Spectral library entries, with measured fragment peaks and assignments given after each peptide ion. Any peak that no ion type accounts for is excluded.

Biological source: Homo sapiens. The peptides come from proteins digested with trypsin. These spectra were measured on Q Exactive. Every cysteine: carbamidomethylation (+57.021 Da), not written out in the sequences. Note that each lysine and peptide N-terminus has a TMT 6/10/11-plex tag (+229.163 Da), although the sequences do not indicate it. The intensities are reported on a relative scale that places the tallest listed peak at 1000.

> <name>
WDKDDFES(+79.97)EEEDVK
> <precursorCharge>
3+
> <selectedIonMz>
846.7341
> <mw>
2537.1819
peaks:
230.17 1000 <cleaved tag>
376.28 377 <y1>
416.25 94 <b1>
475.34 505 <y2>
502.28 268 <b4^2>
531.28 285 <b2>
559.80 659 <b5^2>
588.32 74 <int. DKD>
590.37 135 <y3>
633.34 45 <b6^2>
697.85 60 <b7^2>
703.35 38 <int. DKDD>
719.41 90 <y4>
732.36 55 <b8-H3PO4^2>
814.08 68 <precursor-H3PO4^3>
814.41 129 <precursor-H3PO4^3 iso1>
848.46 67 <y5>
861.41 48 <b10-H3PO4^2>
960.46 65 <y6-NH3>
977.50 42 <y6>
983.44 78 <b12-H3PO4^2>
983.94 113 <b12-H3PO4^2 iso1>
1046.53 39 <y7-H3PO4>
1118.59 73 <b5>
1322.63 73 <y9-H3PO4>
1437.66 40 <y10-H3PO4>
Confidence: 99%

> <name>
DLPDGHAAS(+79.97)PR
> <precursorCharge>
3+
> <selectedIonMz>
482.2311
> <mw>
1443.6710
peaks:
110.07 1000 <immonium H>
112.09 36 <immonium R-NH3>
158.09 60 <y1-NH3>
167.09 101 <int. GH-CO>
175.12 306 <y1>
181.11 36 <int. HA-CO>
185.09 20 <int. PD-CO>
195.09 105 <int. GH>
209.10 42 <int. HA>
213.09 28 <int. PD>
230.17 185 <cleaved tag>
254.16 28 <y2-H2O>
255.14 111 <y2-NH3>
266.12 38 <int. GHA>
272.17 464 <y2>
310.67 31 <y6-H3PO4^2>
339.18 21 <y7-H3PO4^2>
341.19 33 <y3-H3PO4>
345.20 451 <b1>
412.23 193 <y4-H3PO4>
430.28 163 <a2>
432.72 52 <b6^2>
458.28 417 <b2>
620.33 29 <y6-H3PO4>
670.36 358 <b4>
677.35 40 <y7-H3PO4>
727.38 455 <b5>
792.38 21 <y8-H3PO4>
889.43 21 <y9-H3PO4>
Confidence: 99%